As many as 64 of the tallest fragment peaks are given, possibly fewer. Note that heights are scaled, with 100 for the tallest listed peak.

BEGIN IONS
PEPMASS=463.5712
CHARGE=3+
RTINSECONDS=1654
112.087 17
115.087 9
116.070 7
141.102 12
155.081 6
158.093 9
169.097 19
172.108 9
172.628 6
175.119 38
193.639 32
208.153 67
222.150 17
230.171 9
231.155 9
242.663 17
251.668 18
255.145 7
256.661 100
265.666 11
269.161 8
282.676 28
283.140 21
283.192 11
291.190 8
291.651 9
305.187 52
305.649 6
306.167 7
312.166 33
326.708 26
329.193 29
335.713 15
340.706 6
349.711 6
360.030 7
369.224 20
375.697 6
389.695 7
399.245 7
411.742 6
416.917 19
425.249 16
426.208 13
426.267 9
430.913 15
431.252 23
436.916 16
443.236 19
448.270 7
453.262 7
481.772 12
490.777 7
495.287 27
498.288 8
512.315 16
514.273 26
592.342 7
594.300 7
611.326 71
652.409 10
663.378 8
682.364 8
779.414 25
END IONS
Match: [TMT6plex]-RGS[Phospho]PAPANPGR
Conf.: firm
Other candidates: n/a
Modified residues: a TMT 6/10/11-plex tag on the N-terminus and phosphorylation on S3
Theoretical neutral mass: 1387.6925 Da
Precursor error: -0.5 ppm
Intensity explained: 60%
Backbone bonds with an ion: 9 of 10
Source protein: Ribosomal protein S6 kinase alpha-4 (RPS6KA4, O75676)
Protein's organism: Homo sapiens
Order not fixed by the main ion series: P9-G10
Assignments: y1 175.12; y3 329.19; y4 443.24; y5 514.27; y6 611.33; y6++ 306.17; y7 682.36; y8 779.41; b1++ 193.64; b2++ 222.15; b3++ 305.65; b5++ 389.70; y1-NH3 158.09; y3-NH3 312.17; y4-NH3 426.21; y6-NH3 594.30; b2-NH3 426.27; b3-H3PO4 512.32; b3-H3PO4++ 256.66; b4-H3PO4++ 305.19; b5-H3PO4++ 340.71; b8-H3PO4++ 481.77; precursor-H3PO4+++ 430.91; internal PA-CO 141.10; internal PG 155.08; internal PA 169.10; internal PAN 283.14; R-NH3 immonium 112.09; cleaved tag 230.17; precursor-H3PO4+++ isotope 431.25

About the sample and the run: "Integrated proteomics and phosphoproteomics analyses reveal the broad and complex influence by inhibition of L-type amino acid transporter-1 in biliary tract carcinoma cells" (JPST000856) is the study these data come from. The sample analysed here came from Homo sapiens. Sample details: strain: HuCCT1; material: biliary tract cancer cells; extract: IMAC phosphopeptide enrichment. The peptides result from digestion with trypsin. Which instrument? Q Exactive.